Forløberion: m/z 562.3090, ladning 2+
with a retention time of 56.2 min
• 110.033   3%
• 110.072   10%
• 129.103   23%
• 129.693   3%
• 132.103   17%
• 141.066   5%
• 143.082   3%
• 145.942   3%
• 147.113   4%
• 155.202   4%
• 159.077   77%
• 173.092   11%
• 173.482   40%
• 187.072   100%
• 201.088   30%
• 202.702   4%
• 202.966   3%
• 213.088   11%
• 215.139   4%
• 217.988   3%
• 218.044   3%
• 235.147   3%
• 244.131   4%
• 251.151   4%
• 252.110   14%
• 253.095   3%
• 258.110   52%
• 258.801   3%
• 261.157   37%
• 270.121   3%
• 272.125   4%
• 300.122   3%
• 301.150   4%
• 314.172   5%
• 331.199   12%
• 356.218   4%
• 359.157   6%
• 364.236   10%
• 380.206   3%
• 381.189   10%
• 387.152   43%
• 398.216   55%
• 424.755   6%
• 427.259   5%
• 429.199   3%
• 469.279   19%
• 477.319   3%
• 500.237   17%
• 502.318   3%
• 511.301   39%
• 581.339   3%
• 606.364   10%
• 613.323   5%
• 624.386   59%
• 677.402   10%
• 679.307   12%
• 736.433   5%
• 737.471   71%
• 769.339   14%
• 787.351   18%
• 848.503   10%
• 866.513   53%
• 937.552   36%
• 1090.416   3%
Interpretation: DAAEILLHNK
Est. probability: 99%
Mods: none | Precursor mass error: +0.1 ppm | Explained intensity: 79% | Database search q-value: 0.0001 | Protein match: CBS domain protein (DVU_1850, Q72AZ0) | Organism: Nitratidesulfovibrio vulgaris
Fragment annotation:
y1 147.113
y2 261.157
y3 398.216
y4 511.301
y5 624.386
y6 737.471
y7 866.513
y8 937.552
y8²⁺ 469.279
b2 187.072
b3 258.110
b4 387.152
b5 500.237
b6 613.323
y1-H2O 129.103
y2-NH3 244.131
y3-H2O 380.206
y3-NH3 381.189
y7-H2O 848.503
y7-H2O²⁺ 424.755
a2 159.077
a4 359.157
internal-AA 143.082
internal-AE-CO 173.092
internal-AE 201.088
internal-LH 251.151
internal-HN 252.110
internal-AAE 272.125
internal-AEI 314.172
internal-EIL 356.218
internal-LLH 364.236
internal-AEIL 427.259
internal-ILLH 477.319
Imm-H 110.072

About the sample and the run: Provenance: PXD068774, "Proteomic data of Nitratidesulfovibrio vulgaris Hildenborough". The sample derives from Nitratidesulfovibrio vulgaris str. Hildenborough. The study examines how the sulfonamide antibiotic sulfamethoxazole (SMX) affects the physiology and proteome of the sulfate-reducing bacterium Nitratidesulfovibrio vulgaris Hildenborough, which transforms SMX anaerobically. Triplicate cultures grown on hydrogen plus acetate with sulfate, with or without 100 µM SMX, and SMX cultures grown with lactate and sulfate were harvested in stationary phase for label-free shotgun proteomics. The proteins underwent trypsin digestion. Recorded with HCD fragmentation (instrument: Orbitrap Fusion).